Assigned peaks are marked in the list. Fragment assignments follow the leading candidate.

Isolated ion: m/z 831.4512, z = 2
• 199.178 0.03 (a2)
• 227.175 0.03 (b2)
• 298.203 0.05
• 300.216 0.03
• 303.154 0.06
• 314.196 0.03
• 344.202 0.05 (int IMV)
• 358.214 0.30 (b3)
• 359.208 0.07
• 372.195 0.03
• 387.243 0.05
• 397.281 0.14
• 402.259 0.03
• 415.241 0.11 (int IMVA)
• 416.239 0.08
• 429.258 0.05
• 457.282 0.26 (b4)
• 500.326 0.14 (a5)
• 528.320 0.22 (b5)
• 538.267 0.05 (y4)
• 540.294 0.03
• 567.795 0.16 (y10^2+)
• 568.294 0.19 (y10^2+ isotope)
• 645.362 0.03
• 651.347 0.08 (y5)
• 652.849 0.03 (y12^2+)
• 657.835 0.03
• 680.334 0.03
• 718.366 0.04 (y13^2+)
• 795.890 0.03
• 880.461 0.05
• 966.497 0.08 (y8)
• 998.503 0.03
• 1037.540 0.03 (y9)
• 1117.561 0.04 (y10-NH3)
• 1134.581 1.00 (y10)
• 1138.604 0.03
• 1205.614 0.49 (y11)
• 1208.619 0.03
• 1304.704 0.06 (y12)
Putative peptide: LIMVAPASLDITDFR
Match probability: 99%
Chemical formula: C75H124N18O22S
Error: +1.2 ppm
Intensity explained: 79%
Bonds covered: 8 of 14
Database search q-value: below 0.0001
From protein: DNA-binding transcriptional regulator, LysR family (SAMN05444388_10954, A0A1M5RXY0)
Residues: 160-174
Protein's organism: Flavobacterium johnsoniae
Measured neutral mass: 1660.888 Da
Residues whose order the peaks leave open: S8-D10, T12-R15

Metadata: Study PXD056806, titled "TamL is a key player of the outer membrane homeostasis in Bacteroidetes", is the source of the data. The sample was obtained from Flavobacterium johnsoniae. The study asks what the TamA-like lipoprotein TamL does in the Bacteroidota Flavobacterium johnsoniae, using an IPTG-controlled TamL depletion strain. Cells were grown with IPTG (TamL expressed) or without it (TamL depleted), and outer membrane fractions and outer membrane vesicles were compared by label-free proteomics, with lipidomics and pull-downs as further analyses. Conditions of this sample: medium: CYE medium. Cleaved with trypsin. Tandem mass spectra were obtained on timsTOF Pro.